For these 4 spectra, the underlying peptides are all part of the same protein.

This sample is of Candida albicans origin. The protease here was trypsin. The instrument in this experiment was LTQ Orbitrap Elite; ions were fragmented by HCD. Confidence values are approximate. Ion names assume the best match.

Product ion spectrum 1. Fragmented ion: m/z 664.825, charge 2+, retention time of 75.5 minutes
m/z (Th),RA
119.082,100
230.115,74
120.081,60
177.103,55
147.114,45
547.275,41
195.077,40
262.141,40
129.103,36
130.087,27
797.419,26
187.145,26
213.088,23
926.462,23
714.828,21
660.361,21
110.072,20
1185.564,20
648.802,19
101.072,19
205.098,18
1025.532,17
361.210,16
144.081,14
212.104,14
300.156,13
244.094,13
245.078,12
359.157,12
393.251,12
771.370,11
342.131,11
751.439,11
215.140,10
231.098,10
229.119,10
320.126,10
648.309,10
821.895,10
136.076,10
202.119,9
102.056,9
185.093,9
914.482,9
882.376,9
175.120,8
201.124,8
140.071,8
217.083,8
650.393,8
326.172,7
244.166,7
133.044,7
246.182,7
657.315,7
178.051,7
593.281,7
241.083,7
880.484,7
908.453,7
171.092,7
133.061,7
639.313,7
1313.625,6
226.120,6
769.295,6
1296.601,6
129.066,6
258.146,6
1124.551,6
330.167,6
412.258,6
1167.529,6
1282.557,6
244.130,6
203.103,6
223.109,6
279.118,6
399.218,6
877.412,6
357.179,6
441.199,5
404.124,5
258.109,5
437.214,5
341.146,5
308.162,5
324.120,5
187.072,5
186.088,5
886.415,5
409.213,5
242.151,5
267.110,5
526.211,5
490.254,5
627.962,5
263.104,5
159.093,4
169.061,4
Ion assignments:
imm E	102.056
imm F	120.081
y(1)-H2O	129.103
y(1)-NH3	130.087
y(1)	147.114
a(2)	177.103
b(2)	205.098
y(2)	246.182
b(3)	320.126
y(3)	393.251
y(6)	650.393
y(7)	751.439
y(8)	880.484
y(10)	1124.551
Rank 1: GFDEETGTVFVK - secure, 99%

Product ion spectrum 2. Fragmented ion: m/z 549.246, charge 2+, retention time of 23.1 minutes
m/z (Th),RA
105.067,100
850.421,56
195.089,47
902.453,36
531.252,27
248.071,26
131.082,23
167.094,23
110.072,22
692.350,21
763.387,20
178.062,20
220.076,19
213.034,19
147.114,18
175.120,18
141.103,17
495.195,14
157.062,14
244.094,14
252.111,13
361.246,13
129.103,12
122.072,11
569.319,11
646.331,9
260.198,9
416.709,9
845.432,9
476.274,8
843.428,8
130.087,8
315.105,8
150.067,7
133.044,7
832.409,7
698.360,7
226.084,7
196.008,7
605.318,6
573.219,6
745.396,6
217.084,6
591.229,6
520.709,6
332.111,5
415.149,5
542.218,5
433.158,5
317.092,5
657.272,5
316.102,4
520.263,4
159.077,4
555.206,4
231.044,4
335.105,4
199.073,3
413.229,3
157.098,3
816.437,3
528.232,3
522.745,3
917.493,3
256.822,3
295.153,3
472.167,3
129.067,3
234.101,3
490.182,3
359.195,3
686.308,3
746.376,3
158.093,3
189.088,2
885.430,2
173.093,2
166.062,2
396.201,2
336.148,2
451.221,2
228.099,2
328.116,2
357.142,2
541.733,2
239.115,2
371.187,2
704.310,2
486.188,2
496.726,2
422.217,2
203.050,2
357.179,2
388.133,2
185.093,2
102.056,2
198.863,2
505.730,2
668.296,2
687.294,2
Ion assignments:
imm E	102.056
y(1)-H2O	129.103
y(1)-NH3	130.087
imm C(cam)	133.044
y(1)	147.114
a(2)	220.076
b(2)	248.071
y(2)	260.198
b(3)-H2O	317.092
internal SED	332.111
b(3)	335.105
y(3)	361.246
b(4)-H2O	388.133
y(8)-H2O++	416.709
internal SEDT	433.158
y(4)	476.274
y(9)-H2O++	496.726
y(9)++	505.730
y(5)	605.318
y(6)	692.350
y(7)	763.387
y(8)-H2O	832.409
y(8)	850.421
Rank 1: SC[+57.0215]SASEDTLK - secure, 99%

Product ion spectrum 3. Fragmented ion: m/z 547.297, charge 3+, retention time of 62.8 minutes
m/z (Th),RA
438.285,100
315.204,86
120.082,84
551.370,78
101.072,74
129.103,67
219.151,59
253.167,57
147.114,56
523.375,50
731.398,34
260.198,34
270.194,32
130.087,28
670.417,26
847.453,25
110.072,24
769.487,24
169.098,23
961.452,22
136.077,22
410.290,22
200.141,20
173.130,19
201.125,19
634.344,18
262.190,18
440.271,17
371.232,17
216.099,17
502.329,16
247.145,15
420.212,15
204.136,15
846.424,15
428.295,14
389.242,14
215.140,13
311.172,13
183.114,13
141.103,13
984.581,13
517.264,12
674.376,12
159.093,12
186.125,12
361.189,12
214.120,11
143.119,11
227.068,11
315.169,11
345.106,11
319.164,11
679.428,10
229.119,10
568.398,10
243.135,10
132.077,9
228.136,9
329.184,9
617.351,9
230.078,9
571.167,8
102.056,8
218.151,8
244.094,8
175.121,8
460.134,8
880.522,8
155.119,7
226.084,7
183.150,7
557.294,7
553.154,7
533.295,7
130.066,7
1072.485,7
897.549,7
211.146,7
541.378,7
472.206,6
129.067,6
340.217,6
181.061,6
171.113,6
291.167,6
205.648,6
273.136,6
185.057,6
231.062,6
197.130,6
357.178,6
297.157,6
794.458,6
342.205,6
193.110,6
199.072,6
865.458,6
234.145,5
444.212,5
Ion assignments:
imm Q	101.072
imm E	102.056
y(1)-H2O	129.103
y(1)-NH3	130.087
y(1)	147.114
b(3)-H2O++	175.121
internal DGG	230.078
b(2)-NH3	253.167
y(2)	260.198
b(2)	270.194
b(6)++	340.217
internal DDGG	345.106
internal IQD	357.178
y(3)-H2O	371.232
y(3)	389.242
a(4)	410.290
b(4)	438.285
internal IQDD	472.206
y(4)	502.329
a(5)	523.375
b(5)	551.370
y(5)	617.351
y(6)	674.376
b(6)	679.428
y(7)	731.398
b(7)	794.458
y(8)	846.424
y(9)	961.452
y(10)-NH3	1072.485
Rank 1: IRPAIQDDGGDIELK - secure, 99%

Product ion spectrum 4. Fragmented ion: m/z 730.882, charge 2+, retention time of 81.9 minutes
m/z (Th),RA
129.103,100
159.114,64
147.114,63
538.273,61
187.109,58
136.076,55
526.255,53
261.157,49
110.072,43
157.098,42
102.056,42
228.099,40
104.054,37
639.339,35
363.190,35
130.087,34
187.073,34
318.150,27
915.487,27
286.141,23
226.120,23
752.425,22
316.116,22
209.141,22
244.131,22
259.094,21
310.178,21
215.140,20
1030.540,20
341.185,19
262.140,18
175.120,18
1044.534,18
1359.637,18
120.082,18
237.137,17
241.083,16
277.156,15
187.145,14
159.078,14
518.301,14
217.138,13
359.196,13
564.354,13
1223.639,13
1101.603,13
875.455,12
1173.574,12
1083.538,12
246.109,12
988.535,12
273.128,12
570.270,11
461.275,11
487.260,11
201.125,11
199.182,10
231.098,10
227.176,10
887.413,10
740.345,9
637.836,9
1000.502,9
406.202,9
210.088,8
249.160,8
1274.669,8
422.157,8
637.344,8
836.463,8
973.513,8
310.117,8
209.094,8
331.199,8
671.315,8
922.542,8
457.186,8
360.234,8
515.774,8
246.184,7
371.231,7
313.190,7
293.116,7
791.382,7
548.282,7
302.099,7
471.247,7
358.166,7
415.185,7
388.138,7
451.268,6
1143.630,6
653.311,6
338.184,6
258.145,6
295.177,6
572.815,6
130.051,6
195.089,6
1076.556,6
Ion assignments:
imm M	104.054
imm H	110.072
imm F	120.082
y(1)-H2O	129.103
y(1)-NH3	130.087
y(1)	147.114
a(2)	159.114
b(2)	187.109
y(2)-NH3	244.131
y(2)	261.157
internal GHD	310.117
b(3)	318.150
internal GHDF	457.186
y(4)	461.275
y(8)++	487.260
y(9)++	515.774
y(11)++	637.836
b(7)	740.345
y(7)	836.463
b(8)	887.413
y(8)	973.513
b(9)	1000.502
y(9)	1030.540
b(10)-H2O	1083.538
y(10)	1143.630
y(11)	1274.669
Rank 1: SVMLGHDFLTVNK - probable, 90%
Likely co-fragmented peptide: VGEEEYLLYTDK (2+, m/z 729.86): b(2) 157.098, y(2) 262.140, b(3) 286.141, y(3) 363.190, b(4) 415.185, y(4) 526.255, y(5) 639.339, y(6) 752.425, y(7) 915.487, y(8) 1044.534, y(9) 1173.574, y(11) 1359.637

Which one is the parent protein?
Scaffold protein Nfu/NifU N-terminal domain-containing protein (CAALFM_C200600CA, A0A1D8PG46).

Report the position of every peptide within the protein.
SVMLGHDFLTVNK (71-83), IRPAIQDDGGDIELK (142-156), GFDEETGTVFVK (157-168), SCSASEDTLK (175-184).

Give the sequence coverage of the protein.
50 of 237 amino acid residues (21%).